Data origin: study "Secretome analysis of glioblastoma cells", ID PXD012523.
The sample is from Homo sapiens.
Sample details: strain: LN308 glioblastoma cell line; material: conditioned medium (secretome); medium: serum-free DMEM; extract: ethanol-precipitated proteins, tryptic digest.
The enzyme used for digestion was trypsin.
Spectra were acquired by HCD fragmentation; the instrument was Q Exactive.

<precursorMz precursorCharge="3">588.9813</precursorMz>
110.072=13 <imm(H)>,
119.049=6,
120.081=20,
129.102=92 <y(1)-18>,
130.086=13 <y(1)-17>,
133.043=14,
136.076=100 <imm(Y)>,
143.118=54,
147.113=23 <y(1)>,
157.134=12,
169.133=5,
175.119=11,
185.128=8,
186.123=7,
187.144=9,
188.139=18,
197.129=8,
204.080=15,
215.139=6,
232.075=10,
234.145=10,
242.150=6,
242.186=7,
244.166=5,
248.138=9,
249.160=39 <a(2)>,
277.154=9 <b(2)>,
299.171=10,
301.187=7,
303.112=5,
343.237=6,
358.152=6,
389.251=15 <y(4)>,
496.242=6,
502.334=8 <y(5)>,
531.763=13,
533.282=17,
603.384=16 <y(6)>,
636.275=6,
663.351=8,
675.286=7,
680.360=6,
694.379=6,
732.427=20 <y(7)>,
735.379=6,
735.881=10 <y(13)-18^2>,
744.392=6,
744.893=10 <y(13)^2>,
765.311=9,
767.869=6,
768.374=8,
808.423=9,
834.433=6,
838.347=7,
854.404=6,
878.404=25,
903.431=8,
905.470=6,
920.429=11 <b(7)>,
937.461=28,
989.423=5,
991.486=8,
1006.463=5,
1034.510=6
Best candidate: YLYH(+57.02)GQTLETLGGKK
Reliability: 70%
Precursor neutral mass: 1763.922 Da